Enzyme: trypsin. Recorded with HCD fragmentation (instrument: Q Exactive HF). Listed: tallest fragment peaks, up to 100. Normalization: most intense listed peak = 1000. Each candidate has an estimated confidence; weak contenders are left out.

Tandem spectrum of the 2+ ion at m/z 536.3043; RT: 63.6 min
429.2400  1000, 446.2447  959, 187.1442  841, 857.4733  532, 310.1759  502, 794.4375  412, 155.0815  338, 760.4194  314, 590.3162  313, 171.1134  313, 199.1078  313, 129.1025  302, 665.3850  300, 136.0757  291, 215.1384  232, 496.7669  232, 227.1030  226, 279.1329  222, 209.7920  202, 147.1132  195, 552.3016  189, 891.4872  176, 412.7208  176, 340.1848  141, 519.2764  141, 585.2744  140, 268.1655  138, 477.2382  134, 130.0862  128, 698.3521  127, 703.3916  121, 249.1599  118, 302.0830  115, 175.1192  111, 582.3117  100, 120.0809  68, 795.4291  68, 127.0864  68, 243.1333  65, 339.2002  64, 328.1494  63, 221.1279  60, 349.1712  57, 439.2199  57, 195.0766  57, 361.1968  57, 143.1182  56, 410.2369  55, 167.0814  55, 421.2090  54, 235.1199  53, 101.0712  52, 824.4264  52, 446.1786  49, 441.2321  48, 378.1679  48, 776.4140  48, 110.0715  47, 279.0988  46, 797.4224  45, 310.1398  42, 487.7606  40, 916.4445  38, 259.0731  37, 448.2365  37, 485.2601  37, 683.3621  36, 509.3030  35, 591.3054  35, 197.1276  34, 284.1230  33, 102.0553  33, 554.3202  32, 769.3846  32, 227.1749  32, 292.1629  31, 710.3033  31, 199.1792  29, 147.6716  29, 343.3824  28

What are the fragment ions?
y1 +K (147.1132) | y3 +SD (349.1712) | y4 +V (448.2365) | y5 +A (519.2764) | y6 +A (590.3162) | y7 +I (703.3916) | y8 +G (760.4194) | y9 +P (857.4733) | y9^2+ (429.2400) | b2 +TL (215.1384) | y1-H2O (129.1025) | y1-NH3 (130.0862) | b2-H2O (197.1276) | a2 (187.1442) | int(LPG) (268.1655) | int(PGIA) (339.2002) | int(PGIAA) (410.2369)

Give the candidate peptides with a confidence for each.
* TLPGIAAVSDK, probability 0.99

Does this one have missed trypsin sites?
No, none.

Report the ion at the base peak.
Peak m/z 429.2400 -> y9^2+: the last 9 residues (PGIAAVSDK), charge 2+.

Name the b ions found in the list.
b2.

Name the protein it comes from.
Phosphoglycerate kinase (pgk, A0A3Q8CQ30, Liquorilactobacillus nagelii), residues 386 to 396; number of other genes with the same peptide: 1.